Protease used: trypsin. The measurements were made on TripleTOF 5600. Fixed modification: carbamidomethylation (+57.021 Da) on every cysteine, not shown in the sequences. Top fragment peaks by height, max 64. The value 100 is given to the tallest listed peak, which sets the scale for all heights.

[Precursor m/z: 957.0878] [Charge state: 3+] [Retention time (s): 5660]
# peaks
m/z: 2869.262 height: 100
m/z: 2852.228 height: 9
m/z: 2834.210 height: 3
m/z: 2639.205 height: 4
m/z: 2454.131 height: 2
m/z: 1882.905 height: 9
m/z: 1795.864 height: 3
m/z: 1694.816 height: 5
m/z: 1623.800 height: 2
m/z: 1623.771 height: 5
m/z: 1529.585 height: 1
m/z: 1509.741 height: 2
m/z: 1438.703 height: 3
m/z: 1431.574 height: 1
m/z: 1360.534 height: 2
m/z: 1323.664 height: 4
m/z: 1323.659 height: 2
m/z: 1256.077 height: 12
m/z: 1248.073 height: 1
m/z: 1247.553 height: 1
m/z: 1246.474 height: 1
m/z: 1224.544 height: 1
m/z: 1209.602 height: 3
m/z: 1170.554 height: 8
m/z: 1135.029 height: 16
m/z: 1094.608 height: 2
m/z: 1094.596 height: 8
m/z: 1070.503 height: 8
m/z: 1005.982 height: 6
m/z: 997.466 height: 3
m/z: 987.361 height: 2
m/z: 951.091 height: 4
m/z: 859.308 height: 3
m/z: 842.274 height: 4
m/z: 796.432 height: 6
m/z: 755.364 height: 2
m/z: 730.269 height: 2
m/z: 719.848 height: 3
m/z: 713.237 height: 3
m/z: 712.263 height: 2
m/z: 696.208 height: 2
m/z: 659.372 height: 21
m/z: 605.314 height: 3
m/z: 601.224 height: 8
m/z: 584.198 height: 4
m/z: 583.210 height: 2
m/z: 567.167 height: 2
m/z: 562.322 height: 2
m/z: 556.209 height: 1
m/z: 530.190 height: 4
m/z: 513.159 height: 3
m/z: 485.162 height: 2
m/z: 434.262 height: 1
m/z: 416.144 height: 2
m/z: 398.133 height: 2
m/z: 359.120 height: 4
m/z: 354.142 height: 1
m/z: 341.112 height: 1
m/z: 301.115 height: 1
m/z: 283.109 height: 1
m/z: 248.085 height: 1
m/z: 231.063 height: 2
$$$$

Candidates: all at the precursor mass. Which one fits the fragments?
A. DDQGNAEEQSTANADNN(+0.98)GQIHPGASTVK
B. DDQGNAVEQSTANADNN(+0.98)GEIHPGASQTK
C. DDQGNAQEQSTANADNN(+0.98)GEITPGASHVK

Select A (DDQGNAEEQSTANADNN(+0.98)GQIHPGASTVK). b and y ions that find a matching peak: 34 for A, 10 for B and 11 for C.

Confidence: probable
Assignments: b2 at 231.06, int DQG at 301.12, b3-H2O at 341.11, b3 at 359.12, b4-H2O at 398.13, b4 at 416.14, y4 at 434.26, b5-NH3 at 513.16, b5 at 530.19, y6 at 562.32, b6-H2O at 583.21, b6-NH3 at 584.20, b6 at 601.22, y12++ at 605.31, y7 at 659.37, b7-H2O at 712.26, b7-NH3 at 713.24, y14++ at 719.85, b7 at 730.27, y15++ at 755.36, y8 at 796.43, b8-NH3 at 842.27, b8 at 859.31, parent-H2O+++ at 951.09, b9 at 987.36, y20-NH3++ at 997.47, y20++ at 1005.98, y21++ at 1070.50, y11 at 1094.60, y22++ at 1135.03, y23++ at 1170.55, y12 at 1209.60, b12 at 1246.47, y25-NH3++ at 1247.55, y25++ at 1256.08, y13 at 1323.66, b13 at 1360.53, b14 at 1431.57, y14 at 1438.70, y15 at 1509.74, b15-NH3 at 1529.59, y16 at 1623.77, y17 at 1694.82, y18 at 1795.86, y19 at 1882.91, y24 at 2454.13, y26 at 2639.21, parent at 2869.26